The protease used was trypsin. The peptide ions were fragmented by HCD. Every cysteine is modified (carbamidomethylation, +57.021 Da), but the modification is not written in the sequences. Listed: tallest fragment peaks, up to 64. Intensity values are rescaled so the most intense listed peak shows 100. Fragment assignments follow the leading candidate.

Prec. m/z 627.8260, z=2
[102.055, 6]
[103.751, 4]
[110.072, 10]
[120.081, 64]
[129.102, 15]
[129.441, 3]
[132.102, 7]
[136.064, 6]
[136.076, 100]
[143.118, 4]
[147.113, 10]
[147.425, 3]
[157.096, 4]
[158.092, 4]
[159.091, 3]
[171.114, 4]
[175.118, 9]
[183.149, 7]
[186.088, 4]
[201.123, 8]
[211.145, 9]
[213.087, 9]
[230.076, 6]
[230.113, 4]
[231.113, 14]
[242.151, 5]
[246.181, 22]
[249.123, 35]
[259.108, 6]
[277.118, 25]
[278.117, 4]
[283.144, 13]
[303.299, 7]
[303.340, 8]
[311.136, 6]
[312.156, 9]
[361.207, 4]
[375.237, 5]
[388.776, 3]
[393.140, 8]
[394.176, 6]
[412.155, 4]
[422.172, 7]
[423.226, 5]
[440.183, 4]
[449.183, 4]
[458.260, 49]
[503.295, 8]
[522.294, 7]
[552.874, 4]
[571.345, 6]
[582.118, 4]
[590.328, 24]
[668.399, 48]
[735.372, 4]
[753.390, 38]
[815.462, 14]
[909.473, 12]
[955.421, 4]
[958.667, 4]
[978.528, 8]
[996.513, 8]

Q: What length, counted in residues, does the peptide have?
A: Its length is 10 residues.

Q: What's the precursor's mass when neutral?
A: Take the m/z, subtract 1.00728, multiply what remains by 2, and you get 1253.637 Da.

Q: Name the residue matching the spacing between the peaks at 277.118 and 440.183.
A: The residue mass of tyrosine (Y) is 163.063, which matches the gap of 163.065.

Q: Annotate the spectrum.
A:
- y1 +K, 147.11
- y2 +V, 246.18
- y3 +D, 361.21
- y4 +P, 458.26
- y5 +L, 571.35
- y6 +P, 668.40
- y7 +F, 815.46
- y8 +Y, 978.53
- b2 +EF, 277.12
- b3 +Y, 440.18
- y1-H2O, 129.10
- b2-H2O, 259.11
- b3-H2O, 422.17
- a1, 102.06
- a2, 249.12
- internal PL-CO, 183.15
- internal PL, 211.15
- internal PD, 213.09
- internal FY-CO, 283.14
- internal FY, 311.14
- internal PDV, 312.16
- internal PLPD, 423.23
- internal PLPDV, 522.29
- Imm-F, 120.08
- Imm-Y, 136.08

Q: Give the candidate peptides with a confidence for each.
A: EFYFPLPDVK
Chance of being right: 99%